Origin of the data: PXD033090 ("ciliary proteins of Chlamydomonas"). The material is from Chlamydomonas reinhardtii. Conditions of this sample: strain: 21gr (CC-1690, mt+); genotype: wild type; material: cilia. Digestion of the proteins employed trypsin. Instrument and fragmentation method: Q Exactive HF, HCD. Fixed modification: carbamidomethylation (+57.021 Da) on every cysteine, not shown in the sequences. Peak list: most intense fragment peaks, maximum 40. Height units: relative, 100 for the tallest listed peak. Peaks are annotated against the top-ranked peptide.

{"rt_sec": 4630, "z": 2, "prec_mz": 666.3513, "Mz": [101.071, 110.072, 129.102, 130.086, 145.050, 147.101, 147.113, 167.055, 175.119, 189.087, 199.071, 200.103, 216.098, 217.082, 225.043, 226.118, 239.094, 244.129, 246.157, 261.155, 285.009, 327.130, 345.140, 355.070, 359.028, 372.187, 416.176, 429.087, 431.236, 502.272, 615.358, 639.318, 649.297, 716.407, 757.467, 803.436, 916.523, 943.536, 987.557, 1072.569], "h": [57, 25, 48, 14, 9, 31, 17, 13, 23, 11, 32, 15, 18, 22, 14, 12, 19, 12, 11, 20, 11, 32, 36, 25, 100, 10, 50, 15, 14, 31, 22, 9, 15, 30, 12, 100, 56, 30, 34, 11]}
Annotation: 175.119 -> y1 +R | 246.157 -> y2 +A | 431.236 -> y4 +NA | 502.272 -> y5 +A | 615.358 -> y6 +L | 716.407 -> y7 +T | 803.436 -> y8 +S | 916.523 -> y9 +L | 987.557 -> y10 +A | 217.082 -> b2 +DT | 345.140 -> b3 +Q | 416.176 -> b4 +A | 199.071 -> b2-H2O | 327.130 -> b3-H2O | 189.087 -> a2 | 200.103 -> internal QA | 101.071 -> immonium Q
Match: DTQALSTLANAAR
Assignment confidence: 0.99
Mods: none
Formula: C54H94N18O21
Monoisotopic mass: 1330.6841 Da
Precursor error: +3.0 ppm
Share of listed intensity explained: 54%
Backbone bonds with an ion: 10 of 12
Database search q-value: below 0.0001
Taxon: Chlamydomonas reinhardtii
Precursor neutral mass: 1330.688 Da
Stretches of unproven order: D1-T2, N10-A11